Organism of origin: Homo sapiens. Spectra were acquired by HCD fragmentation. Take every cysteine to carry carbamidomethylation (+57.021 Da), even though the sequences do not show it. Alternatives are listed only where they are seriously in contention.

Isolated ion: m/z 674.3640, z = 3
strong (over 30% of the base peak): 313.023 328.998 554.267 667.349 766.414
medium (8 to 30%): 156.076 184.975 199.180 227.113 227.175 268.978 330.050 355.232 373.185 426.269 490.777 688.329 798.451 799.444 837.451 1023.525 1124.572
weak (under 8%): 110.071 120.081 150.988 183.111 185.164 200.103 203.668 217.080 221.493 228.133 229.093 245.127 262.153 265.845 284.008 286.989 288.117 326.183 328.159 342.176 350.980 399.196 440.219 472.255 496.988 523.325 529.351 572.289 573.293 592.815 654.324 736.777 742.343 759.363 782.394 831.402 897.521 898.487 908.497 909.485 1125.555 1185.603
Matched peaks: y(1) 156.08; y(2) 227.11; y(3) 326.18; y(4) 440.22; y(5) 554.27; y(6) 667.35; y(7) 766.41; y(8) 837.45; y(9) 908.50; y(10) 1023.53; y(11) 1124.57; b(2) 227.18; b(3) 355.23; b(4) 426.27; b(5) 523.33; b(7) 798.45; b(8) 897.52; a(2) 199.18; int(QA) 200.10; int(TD) 217.08; int(QV) 228.13; int(NN) 229.09; int(PF) 245.13; int(TDA) 288.12; int(NNV) 328.16; int(LNN) 342.18; int(PFQ) 373.19; int(NNVA) 399.20; int(PFQV) 472.26; int(PFQVTD) 688.33; H immonium 110.07; F immonium 120.08
Best candidate: LIQAPFQVTDAAVLNNVAH - 99%
Formula: C91H145N25O27
Calculated monoisotopic mass: 2020.0742 Da
Mass error: -2.0 ppm
Cleavages seen: 16 of 18
Protein's organism: Homo sapiens
Measured neutral mass: 2020.070 Da